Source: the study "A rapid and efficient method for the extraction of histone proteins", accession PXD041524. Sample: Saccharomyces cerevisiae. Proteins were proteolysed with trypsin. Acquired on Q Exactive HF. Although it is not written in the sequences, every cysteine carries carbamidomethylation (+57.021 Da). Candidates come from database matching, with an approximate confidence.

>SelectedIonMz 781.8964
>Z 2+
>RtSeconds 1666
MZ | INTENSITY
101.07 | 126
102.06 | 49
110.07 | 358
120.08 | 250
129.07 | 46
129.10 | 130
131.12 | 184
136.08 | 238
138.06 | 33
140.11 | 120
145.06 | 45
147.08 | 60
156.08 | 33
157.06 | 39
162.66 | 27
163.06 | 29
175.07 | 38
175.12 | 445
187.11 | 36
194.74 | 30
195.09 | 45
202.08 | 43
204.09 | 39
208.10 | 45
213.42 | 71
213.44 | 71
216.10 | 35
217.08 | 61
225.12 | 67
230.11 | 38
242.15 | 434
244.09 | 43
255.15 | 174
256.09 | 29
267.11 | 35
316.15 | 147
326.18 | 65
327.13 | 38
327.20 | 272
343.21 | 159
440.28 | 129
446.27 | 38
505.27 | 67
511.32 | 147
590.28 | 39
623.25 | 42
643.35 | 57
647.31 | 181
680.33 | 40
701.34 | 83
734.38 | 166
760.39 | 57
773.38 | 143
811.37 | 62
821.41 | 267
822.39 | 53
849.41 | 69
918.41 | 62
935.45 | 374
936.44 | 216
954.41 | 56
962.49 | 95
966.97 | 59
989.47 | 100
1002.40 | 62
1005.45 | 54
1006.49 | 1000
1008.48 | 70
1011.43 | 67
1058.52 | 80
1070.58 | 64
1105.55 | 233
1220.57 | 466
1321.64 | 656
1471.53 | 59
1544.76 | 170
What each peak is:
101.07 Imm-Q
147.08 int. SS-CO
157.06 int. SS-H2O
175.07 int. SS
175.12 y1
202.08 int. NS
217.08 int. TD
225.12 b2-NH3
230.11 int. QT
242.15 b2
316.15 int. TDV
446.27 y3
734.38 y6
773.38 precursor-NH3^2
821.41 y7
918.41 y8-NH3
935.45 y8
989.47 y9-NH3
1006.49 y9
1105.55 y10
1220.57 y11
1321.64 y12
Best candidate: LQTDVANSSSNSK[Propionyl]R [90%]
Chemical formula: C62H107N21O26
Calculated monoisotopic mass: 1561.7696 Da
Error: +5.5 ppm
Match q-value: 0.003
Protein's organism: Saccharomyces cerevisiae
Order not shown by the fragments: L1-Q2, S9-N11, S12-K13